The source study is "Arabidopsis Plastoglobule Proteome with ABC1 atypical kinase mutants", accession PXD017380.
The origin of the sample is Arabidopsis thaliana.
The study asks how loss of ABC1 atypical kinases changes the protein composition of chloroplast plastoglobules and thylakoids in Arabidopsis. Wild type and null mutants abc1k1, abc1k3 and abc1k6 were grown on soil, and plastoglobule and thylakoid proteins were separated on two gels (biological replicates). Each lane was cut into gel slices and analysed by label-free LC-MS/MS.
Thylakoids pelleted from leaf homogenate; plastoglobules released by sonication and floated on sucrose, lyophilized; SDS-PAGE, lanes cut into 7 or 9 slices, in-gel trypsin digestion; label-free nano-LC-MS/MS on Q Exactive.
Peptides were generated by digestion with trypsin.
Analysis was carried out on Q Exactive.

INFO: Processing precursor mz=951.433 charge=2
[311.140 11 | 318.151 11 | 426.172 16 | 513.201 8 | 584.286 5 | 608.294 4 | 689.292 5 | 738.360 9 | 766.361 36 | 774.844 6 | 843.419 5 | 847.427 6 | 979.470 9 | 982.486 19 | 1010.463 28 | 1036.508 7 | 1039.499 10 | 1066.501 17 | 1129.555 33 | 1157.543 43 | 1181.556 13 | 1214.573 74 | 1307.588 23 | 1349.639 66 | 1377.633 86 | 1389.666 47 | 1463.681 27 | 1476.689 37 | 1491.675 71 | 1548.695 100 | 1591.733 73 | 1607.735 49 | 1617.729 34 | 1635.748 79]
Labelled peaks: 1389.666 y12, 1476.689 y13 +S, 1591.733 y14 +D, 311.140 b2 +FY, 426.172 b3 +D, 513.201 b4 +S, 766.361 b6 +PR, 1010.463 b8 +PF, 1157.543 b9 +F, 1214.573 b10 +G, 1377.633 b11 +Y, 1491.675 b12 +N, 1548.695 b13 +G, 774.844 b13++, 1635.748 b14 +S, 1617.729 b14-H2O, 738.360 a6, 982.486 a8, 1129.555 a9, 1349.639 a11, 1463.681 a12, 1607.735 a14
Rank 1: FYDSPRPFFGYNGSTF
Assignment confidence: 99%
Alternatives: n/a
Modifications: none
Monoisotopic mass: 1900.8420 Da
Matched intensity: 89%
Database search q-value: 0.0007
Stretches of unproven order: F1-Y2, P5-R6, P7-F8, T15-F16